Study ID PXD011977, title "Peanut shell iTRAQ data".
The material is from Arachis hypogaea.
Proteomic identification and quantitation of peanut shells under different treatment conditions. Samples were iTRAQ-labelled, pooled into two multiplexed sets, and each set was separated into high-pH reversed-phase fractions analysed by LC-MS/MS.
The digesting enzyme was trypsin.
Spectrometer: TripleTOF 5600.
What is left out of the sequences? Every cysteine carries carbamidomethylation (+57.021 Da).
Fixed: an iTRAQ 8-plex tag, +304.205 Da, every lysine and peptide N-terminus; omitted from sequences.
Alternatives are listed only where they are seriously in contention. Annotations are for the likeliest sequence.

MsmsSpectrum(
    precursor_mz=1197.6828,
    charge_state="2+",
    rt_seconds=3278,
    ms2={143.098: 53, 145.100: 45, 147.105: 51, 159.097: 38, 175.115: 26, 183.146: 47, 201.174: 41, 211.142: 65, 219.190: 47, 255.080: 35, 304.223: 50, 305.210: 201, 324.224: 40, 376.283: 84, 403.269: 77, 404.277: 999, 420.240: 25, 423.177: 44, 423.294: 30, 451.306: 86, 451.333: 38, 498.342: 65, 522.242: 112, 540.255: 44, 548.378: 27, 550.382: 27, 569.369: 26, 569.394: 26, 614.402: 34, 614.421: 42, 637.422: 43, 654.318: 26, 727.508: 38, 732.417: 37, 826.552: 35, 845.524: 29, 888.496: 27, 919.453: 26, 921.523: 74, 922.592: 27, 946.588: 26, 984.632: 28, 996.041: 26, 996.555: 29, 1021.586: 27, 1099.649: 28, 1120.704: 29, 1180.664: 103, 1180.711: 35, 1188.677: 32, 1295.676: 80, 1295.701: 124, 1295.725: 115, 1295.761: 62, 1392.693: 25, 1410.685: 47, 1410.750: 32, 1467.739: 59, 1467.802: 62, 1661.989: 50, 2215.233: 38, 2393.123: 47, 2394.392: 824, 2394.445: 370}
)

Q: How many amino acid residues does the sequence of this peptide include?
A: 19 residues in total.

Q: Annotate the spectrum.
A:
498.342: y4
569.369: y5
845.524: y7
946.588: y8
1180.664: y10
1295.701: y11
1410.750: y12
1467.739: y13
996.041: y18²⁺
404.277: b1
614.421: b3
727.508: b4
984.632: b7
1099.649: b8
1392.693: y12-H2O
376.283: a1
1188.677: parent-H2O²⁺
423.294: internal-PIIV
305.210: whole tag

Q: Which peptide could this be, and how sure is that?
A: VPIIVTGN[+0.9840]DFSTLYAPLIR (almost certain, 99%)

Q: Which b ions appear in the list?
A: b1, b3, b4, b7 and b8.

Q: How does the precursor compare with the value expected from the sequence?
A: Compared with the calculated m/z (1197.6829), the error amounts to -0.1 ppm.

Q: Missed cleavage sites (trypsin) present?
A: No site was missed.

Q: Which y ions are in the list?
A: y4, y5, y7, y8, y10, y11, y12, y13 and y18.